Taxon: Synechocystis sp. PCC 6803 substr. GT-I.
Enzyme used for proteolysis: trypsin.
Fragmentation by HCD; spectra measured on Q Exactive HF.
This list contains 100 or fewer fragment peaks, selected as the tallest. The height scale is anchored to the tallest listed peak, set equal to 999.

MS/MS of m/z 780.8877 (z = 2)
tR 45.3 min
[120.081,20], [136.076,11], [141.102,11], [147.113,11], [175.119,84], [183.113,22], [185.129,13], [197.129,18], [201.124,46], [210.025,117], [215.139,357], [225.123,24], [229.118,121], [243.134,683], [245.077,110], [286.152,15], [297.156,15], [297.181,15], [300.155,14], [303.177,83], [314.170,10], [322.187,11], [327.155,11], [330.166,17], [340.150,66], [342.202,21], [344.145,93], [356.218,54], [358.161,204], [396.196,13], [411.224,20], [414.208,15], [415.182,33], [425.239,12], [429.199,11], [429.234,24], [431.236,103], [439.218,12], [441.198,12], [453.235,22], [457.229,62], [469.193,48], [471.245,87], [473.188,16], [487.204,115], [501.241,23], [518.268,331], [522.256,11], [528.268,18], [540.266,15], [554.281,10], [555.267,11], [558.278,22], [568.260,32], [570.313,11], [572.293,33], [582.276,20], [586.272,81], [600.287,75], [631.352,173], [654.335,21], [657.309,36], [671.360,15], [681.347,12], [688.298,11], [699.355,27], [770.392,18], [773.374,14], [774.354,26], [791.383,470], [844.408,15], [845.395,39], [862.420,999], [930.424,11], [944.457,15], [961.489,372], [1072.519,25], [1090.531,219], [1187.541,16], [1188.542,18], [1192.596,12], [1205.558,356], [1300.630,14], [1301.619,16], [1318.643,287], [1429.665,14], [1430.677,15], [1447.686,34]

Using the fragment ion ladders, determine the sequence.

Precursor neutral mass is 1559.761 Da (m/z 780.8877, charge state 2+).

y series, read from the C-terminus, starting from water plus a proton (19.018):
y1 175.119: +156.101 = R
y2 303.177: +128.058 = Q
y3 431.236: +128.059 = Q
y4 518.268: +87.032 = S
y5 631.352: +113.084 = L/I
y6 791.383: +160.031 = C(+57.02)
y7 862.420: +71.037 = A
y8 961.489: +99.069 = V
y9 1090.531: +129.042 = E
y10 1205.558: +115.027 = D
y11 1318.643: +113.085 = L/I
y12 1447.686: +129.043 = E
Subtracting the last y ion from MH+: 113.08 = L/I

In the b series, reading runs from the N-terminus and begins at a proton (1.007):
b2 243.134: +242.127 = a gap consistent with E + L/I, or K + N
b3 356.218: +113.084 = L/I
b4 471.245: +115.027 = D
b5 600.287: +129.042 = E
b6 699.355: +99.068 = V
b7 770.392: +71.037 = A
b8 930.424: +160.032 = C(+57.02)

Match = IELDEVAC(cam)LSQQR, mass (calc.) = 1559.761 Da. These steps cannot tell L from I.

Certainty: very high, 99%
Peaks accounted for: 175.119 is y1 | 183.113 is int. LS-H2O | 201.124 is int. LS | 215.139 is a2 | 225.123 is b2-H2O | 229.118 is int. LD | 243.134 is b2 | 245.077 is int. DE | 286.152 is y2-NH3 | 300.155 is int. EVA | 303.177 is y2 | 340.150 is int. ELD-H2O | 344.145 is int. DEV | 356.218 is b3 | 358.161 is int. ELD | 396.196 is y6^2 | 414.208 is y3-NH3 | 415.182 is int. DEVA | 431.236 is y3 | 453.235 is b4-H2O | 457.229 is int. LDEV | 471.245 is b4 | 487.204 is int. ELDE | 501.241 is y4-NH3 | 518.268 is y4 | 572.293 is a5 | 582.276 is b5-H2O | 600.287 is b5 | 631.352 is y5 | 671.360 is a6 | 681.347 is b6-H2O | 699.355 is b6 | 770.392 is b7 | 773.374 is y6-H2O | 774.354 is y6-NH3 | 791.383 is y6 | 844.408 is y7-H2O | 845.395 is y7-NH3 | 862.420 is y7 | 930.424 is b8 | 944.457 is y8-NH3 | 961.489 is y8 | 1072.519 is y9-H2O | 1090.531 is y9 | 1187.541 is y10-H2O | 1188.542 is y10-NH3 | 1205.558 is y10 | 1300.630 is y11-H2O | 1301.619 is y11-NH3 | 1318.643 is y11 | 1429.665 is y12-H2O | 1430.677 is y12-H2O isotope | 1447.686 is y12